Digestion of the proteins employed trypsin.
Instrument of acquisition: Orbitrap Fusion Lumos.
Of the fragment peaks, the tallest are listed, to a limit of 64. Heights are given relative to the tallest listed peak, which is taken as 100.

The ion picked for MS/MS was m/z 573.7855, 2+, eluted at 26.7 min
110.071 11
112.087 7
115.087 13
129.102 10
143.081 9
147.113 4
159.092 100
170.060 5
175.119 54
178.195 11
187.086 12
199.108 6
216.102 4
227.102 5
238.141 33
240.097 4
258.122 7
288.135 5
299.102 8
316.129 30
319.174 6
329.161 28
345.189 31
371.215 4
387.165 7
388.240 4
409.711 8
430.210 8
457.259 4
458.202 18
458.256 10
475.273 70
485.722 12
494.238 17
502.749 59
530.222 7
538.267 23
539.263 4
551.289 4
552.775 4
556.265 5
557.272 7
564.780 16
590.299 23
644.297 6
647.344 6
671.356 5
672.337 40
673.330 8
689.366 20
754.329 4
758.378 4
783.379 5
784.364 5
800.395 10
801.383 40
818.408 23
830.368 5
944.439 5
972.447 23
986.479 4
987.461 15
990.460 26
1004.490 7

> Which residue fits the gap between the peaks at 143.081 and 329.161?
The gap comes to 186.080. The residue that fits is tryptophan (W), residue mass 186.079.

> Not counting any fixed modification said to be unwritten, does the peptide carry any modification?
No reportable modification.

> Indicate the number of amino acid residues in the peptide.
Length: 10 residues.

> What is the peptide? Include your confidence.
AAWEVDSGRR (0.99)

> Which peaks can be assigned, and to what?
y1 at 175.119, y3 at 388.240, y4 at 475.273, y5 at 590.299, y6 at 689.366, y6++ at 345.189, y7 at 818.408, y7++ at 409.711, y8 at 1004.490, y8++ at 502.749, y9++ at 538.267, b2 at 143.081, b3 at 329.161, b4 at 458.202, b5 at 557.272, b9 at 972.447, y3-NH3 at 371.215, y4-H2O at 457.259, y6-H2O at 671.356, y6-NH3 at 672.337, y7-H2O at 800.395, y7-NH3 at 801.383, y8-H2O at 986.479, y8-NH3 at 987.461, y8-NH3++ at 494.238, b5-H2O at 539.263, a2 at 115.087, a4 at 430.210, precursor-H2O++ at 564.780, int AW at 258.122, int WE-CO at 288.135, int WE at 316.129, int AWE at 387.165, int WEVD at 530.222, immonium R-NH3 at 112.087, immonium W at 159.092

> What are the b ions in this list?
b2, b3, b4, b5 and b9.

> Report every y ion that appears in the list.
y1, y3, y4, y5, y6, y7, y8 and y9.